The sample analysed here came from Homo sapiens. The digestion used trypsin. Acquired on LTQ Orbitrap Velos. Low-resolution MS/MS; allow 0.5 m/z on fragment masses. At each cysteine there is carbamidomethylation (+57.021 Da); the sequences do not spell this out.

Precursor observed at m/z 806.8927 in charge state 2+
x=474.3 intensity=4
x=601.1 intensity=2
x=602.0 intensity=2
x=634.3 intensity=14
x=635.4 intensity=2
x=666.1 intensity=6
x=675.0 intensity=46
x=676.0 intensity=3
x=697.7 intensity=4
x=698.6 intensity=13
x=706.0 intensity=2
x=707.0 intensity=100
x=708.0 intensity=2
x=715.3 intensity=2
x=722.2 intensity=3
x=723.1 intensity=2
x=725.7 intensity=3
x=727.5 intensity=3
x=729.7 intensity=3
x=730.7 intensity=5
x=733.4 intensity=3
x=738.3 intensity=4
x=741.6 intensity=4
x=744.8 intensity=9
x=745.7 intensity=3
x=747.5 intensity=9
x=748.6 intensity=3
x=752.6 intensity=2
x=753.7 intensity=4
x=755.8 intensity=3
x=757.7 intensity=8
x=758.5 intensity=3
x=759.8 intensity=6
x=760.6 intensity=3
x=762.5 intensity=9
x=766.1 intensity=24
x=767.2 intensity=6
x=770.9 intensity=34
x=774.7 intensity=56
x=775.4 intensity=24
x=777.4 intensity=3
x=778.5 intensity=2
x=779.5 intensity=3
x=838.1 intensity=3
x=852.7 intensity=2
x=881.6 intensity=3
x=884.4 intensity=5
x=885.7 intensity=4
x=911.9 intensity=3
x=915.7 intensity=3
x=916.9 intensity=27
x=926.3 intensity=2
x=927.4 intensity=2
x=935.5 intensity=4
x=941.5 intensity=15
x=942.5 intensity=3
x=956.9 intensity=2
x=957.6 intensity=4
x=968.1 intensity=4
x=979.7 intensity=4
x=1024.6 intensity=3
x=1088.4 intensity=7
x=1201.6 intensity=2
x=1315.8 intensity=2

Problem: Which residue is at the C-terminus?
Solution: Arginine (R).

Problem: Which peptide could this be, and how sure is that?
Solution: VTPNLM[Oxidation]GHLCGNQR (confidence 0.99)

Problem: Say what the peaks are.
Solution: 707.0 [y12++]; 941.5 [y8+]; 634.3 [y5+]; 747.5 [y6+]; 757.7 [y13++]; 1088.4 [y9+]; 884.4 [y7+]; 474.3 [y4+]; 748.6 [y6+ iso1]; 942.5 [y8+ iso1]; 635.4 [y5+ iso1]; 1201.6 [y10+]

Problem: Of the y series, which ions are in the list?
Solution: y4, y5, y6, y7, y8, y9, y10, y12 and y13.

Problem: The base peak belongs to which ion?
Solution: The signal at m/z 707.0 is annotated y12++: the last 12 residues (PNLMGHLCGNQR), charge 2+.

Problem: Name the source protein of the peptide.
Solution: Extracellular matrix protein 1 (ECM1, Q16610), residues 417 to 430.